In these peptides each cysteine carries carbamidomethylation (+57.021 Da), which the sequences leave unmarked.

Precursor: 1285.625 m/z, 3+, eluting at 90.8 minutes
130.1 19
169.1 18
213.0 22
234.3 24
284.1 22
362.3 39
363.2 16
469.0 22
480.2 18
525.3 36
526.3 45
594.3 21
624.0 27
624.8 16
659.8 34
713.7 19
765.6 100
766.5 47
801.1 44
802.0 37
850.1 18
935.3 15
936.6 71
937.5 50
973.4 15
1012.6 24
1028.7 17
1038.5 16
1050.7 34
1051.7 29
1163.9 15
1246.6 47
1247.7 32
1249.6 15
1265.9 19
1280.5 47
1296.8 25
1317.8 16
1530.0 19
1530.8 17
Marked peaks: y_2 (234.3) | y_4 (362.3) | y_5 (525.3) | y_9 (936.6) | y_9²⁺ (469.0) | y_10 (1050.7) | y_12 (1246.6) | y_12²⁺ (624.0) | y_13 (1317.8) | y_13²⁺ (659.8) | y_15 (1530.0) | y_15²⁺ (765.6) | y_16²⁺ (801.1) | b_19²⁺ (973.4) | b_22²⁺ (1163.9) | y_1-NH3 (130.1) | y_9 13C (937.5) | y_10 13C (1051.7) | y_12 13C (1247.7)
Top hit: AIPLVHVSTDYVFDGSGEGFYAPDAPVNPQSVYGASK
Probability correct: 0.90
Alternatives: none found
PTMs: none | Calculated mass: 3853.8475 Da | Intensity explained: 58% | Cleavages seen: 10 of 36 | Residues the ladder does not order: A1-G19, F20-Y21, P23-D24, P26-V27, P29-V32, G34-A35, S36-K37

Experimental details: Sample source (organism): Methylorubrum extorquens PA1. The protease used was trypsin. MS instrument: Orbitrap Fusion | fragmentation: HCD. The fragment scans are low resolution (about ±0.5 m/z).